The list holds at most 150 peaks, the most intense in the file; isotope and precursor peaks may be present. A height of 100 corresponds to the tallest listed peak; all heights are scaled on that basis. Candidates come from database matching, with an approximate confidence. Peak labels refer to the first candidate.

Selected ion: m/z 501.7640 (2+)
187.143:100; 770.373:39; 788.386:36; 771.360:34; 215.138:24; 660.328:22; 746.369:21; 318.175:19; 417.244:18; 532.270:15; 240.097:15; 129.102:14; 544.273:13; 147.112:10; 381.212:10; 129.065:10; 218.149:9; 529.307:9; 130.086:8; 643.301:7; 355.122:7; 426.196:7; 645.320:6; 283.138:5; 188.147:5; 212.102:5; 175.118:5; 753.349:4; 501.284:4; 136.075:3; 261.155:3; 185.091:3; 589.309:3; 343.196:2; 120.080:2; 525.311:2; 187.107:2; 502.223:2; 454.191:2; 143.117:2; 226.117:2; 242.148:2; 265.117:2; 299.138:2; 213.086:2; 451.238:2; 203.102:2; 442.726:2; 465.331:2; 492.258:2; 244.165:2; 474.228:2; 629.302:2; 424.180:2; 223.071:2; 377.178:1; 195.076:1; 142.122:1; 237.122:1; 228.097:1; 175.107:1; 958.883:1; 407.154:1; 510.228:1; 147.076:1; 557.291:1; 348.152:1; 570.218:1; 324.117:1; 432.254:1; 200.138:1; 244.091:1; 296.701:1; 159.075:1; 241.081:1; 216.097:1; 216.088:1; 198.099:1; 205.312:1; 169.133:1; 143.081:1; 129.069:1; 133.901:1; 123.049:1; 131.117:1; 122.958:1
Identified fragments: {"147.112": "y_1 +K", "261.155": "y_2 +N", "318.175": "y_3 +G", "417.244": "y_4 +V", "532.270": "y_5 +D", "660.328": "y_6 +Q", "788.386": "y_7 +Q", "451.238": "y_8++ +L", "215.138": "b_2 +TL", "343.196": "b_3 +Q", "129.102": "y_1-H2O", "130.086": "y_1-NH3", "643.301": "y_6-NH3", "770.373": "y_7-H2O", "771.360": "y_7-NH3", "442.726": "y_8-NH3++", "187.143": "a_2", "216.097": "internal QD-CO", "242.148": "internal LQ", "244.091": "internal QD", "188.147": "a_2 iso1"}
Leading candidate: TLQQDVGNK
Probability correct: 99%
PTMs: none
Calculated monoisotopic mass: 1001.5142 Da
Backbone bonds with an ion: 8 of 8

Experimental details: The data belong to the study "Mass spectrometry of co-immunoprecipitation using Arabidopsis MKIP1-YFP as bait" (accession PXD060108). Organism(s): Arabidopsis thaliana. Sample conditions: strain: Col-0; extract: anti-YFP co-immunoprecipitate. Proteolysis was carried out with trypsin. Acquisition was done on Q Exactive. Charge deconvolution was applied to those fragments whose charge was readable.